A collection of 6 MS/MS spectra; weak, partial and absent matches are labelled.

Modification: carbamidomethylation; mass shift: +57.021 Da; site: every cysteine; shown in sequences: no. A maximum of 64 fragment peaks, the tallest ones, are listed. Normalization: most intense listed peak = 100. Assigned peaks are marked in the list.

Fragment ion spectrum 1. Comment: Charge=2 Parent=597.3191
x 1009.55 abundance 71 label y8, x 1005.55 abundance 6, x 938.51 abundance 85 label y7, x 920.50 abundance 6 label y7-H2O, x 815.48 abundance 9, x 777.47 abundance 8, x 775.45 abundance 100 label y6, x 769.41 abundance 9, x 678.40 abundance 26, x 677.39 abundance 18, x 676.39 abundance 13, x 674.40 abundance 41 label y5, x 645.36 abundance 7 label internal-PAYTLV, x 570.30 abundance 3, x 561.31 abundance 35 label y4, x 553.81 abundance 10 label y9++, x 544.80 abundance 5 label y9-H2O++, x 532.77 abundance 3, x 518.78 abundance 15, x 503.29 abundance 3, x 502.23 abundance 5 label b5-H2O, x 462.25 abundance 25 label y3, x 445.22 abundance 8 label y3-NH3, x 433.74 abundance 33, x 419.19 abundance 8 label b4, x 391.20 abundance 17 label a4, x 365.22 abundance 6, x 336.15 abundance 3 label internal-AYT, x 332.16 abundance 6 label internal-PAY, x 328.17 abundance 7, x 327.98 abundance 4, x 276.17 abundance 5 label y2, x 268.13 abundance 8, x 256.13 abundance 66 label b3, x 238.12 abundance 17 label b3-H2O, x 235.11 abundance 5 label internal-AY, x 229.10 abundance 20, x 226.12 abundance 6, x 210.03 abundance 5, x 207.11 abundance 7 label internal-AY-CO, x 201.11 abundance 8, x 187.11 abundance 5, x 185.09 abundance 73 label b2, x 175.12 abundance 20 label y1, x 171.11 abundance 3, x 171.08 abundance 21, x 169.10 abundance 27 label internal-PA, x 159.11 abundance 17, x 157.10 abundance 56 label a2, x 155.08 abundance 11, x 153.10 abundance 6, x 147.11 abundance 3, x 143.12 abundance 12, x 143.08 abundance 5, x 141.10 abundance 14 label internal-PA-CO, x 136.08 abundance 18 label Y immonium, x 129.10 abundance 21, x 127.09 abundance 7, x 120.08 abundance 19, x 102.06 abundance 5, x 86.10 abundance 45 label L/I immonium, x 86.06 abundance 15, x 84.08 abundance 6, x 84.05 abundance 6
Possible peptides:
1) SPAYTLVWTR: very strong
Elemental formula: C56H84N14O15; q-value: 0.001; Order not shown by the fragments: none

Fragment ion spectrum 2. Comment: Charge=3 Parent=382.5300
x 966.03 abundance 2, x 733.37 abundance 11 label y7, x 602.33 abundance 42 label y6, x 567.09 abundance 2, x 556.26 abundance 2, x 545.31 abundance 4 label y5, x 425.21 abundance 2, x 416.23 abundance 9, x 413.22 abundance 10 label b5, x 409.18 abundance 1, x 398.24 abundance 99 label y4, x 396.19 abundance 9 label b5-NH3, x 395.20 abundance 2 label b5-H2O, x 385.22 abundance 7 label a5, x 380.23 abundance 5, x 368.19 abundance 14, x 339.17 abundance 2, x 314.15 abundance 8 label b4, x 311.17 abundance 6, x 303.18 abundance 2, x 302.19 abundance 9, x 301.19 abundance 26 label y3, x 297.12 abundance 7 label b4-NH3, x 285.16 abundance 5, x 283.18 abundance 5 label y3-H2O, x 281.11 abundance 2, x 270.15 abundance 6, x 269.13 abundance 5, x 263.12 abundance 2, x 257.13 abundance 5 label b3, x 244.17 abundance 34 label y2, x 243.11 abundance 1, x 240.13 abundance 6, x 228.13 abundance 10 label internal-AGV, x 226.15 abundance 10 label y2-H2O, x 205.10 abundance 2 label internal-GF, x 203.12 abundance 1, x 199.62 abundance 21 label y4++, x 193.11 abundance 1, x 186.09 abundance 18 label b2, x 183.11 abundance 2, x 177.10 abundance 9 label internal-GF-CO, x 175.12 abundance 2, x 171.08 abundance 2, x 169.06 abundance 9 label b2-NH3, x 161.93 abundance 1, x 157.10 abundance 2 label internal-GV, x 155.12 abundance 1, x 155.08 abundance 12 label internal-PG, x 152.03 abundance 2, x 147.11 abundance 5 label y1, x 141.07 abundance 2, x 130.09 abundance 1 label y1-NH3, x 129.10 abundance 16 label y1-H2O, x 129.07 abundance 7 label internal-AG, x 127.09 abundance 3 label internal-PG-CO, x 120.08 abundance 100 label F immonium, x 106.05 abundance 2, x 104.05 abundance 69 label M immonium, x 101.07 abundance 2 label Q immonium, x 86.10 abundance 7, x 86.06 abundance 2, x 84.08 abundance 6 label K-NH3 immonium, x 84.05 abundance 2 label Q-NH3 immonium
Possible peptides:
1) GQAGVMGFPGPK: very strong
Elemental formula: C51H80N14O14S; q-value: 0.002; Order not shown by the fragments: G1-Q2

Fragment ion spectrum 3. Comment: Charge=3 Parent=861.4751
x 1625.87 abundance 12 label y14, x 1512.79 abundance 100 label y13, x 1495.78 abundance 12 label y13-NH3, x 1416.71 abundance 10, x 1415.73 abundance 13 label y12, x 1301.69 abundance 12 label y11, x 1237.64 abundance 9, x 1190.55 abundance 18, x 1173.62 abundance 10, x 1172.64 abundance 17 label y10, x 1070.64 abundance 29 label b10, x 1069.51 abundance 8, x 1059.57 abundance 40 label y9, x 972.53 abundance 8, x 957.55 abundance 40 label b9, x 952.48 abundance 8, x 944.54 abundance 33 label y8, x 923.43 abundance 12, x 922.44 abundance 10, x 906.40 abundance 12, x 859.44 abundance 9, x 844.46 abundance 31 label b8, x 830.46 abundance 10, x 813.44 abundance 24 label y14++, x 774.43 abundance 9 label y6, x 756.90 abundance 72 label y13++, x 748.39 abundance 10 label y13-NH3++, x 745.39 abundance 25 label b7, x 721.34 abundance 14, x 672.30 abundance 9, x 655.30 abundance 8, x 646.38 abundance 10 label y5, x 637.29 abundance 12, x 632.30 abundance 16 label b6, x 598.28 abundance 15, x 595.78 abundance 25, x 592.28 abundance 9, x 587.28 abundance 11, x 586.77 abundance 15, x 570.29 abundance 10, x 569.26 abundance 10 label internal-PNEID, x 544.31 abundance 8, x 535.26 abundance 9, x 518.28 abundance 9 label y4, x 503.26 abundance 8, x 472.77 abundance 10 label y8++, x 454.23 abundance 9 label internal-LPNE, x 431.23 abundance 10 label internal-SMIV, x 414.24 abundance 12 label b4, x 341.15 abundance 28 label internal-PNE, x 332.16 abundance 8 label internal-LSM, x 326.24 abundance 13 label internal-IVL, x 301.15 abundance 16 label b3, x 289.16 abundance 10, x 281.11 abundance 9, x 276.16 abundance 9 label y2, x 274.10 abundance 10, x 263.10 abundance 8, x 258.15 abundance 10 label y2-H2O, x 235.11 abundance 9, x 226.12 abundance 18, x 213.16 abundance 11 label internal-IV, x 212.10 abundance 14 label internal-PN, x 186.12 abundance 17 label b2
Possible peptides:
1) GKDLSMIVLLPNEIDGLQKLEEK: very strong
Elemental formula: C114H196N28O37S; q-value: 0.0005; Order not shown by the fragments: G1-K2, S5-M6, G16-L17, L20-E21, E22-K23

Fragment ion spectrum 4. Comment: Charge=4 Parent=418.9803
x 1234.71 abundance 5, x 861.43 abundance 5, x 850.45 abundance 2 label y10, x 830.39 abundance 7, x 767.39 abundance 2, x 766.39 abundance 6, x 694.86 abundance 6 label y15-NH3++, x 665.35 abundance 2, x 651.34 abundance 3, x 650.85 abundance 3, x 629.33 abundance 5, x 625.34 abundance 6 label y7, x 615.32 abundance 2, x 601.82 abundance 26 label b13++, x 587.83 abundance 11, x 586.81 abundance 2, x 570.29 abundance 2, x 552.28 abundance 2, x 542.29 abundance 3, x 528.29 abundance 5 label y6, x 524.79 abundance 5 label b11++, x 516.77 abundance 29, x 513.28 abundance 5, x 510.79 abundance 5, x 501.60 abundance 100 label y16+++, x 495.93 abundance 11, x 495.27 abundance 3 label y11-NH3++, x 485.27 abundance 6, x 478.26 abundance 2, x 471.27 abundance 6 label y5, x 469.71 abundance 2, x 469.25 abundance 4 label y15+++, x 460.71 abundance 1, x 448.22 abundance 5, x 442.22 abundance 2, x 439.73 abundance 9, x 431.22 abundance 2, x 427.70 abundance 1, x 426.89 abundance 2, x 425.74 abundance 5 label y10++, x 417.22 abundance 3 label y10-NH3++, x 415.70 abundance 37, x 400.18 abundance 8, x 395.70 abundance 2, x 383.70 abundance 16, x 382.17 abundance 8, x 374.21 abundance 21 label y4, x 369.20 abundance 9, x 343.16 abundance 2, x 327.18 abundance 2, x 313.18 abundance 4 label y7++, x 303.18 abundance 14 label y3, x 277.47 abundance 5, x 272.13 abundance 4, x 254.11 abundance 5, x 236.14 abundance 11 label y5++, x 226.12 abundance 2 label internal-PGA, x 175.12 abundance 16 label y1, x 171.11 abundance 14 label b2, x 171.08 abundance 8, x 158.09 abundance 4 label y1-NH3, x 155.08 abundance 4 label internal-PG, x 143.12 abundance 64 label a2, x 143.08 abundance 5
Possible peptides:
1) GLPGERGRPGAPGPAGAR: very strong
Elemental formula: C70H117N27O21; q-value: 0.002; Order not shown by the fragments: G1-L2, G4-R8, P9-A11, G16-A17

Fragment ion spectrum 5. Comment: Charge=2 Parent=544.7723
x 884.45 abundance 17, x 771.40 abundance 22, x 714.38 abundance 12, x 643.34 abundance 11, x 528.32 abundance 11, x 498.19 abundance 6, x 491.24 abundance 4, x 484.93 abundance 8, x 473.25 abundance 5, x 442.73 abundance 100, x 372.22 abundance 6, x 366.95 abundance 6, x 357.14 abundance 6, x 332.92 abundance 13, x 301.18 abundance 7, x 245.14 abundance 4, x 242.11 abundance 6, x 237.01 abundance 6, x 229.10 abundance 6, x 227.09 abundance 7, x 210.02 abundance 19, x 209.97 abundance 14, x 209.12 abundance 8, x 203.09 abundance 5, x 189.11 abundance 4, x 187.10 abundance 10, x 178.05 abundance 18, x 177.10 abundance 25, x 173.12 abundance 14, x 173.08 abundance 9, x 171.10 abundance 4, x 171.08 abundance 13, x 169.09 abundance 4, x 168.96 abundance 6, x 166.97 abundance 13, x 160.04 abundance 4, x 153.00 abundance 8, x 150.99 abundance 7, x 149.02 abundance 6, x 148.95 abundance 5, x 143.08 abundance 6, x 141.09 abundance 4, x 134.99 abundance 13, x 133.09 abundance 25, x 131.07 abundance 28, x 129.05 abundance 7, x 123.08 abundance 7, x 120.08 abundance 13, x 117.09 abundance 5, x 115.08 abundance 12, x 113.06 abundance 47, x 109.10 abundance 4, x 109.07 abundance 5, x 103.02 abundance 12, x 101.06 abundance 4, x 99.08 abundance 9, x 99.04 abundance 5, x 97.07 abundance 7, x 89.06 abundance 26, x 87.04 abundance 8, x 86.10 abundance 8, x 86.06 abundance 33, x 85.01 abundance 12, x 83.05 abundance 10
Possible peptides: not identified

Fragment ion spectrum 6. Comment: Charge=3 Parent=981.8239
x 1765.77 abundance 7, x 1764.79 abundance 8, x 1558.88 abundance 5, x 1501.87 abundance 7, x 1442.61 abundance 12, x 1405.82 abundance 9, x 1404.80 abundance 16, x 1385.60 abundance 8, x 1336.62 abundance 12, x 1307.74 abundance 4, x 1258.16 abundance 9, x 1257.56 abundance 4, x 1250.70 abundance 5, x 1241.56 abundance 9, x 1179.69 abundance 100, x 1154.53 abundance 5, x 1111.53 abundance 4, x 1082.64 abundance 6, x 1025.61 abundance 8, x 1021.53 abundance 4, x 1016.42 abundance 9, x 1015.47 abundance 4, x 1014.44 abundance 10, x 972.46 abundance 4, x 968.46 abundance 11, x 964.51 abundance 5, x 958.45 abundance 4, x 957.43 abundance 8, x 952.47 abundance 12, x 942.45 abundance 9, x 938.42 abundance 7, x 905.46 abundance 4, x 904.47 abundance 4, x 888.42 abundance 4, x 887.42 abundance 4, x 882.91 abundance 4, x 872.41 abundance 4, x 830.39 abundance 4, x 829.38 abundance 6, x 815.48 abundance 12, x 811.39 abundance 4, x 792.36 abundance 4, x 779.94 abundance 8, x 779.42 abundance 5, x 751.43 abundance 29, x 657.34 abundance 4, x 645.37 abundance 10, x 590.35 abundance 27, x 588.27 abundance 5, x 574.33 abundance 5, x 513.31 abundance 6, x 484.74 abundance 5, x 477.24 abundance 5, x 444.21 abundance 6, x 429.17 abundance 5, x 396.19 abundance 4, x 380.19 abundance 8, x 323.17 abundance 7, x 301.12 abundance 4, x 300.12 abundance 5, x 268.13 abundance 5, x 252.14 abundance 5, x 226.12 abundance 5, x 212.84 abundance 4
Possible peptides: unknown

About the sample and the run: The sample was sourced from Homo sapiens. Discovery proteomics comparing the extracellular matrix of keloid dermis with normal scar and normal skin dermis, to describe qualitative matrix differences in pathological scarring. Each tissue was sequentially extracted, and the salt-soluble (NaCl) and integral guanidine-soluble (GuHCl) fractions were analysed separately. Protease for the digest: trypsin. The experiment used Q Exactive as its mass spectrometer.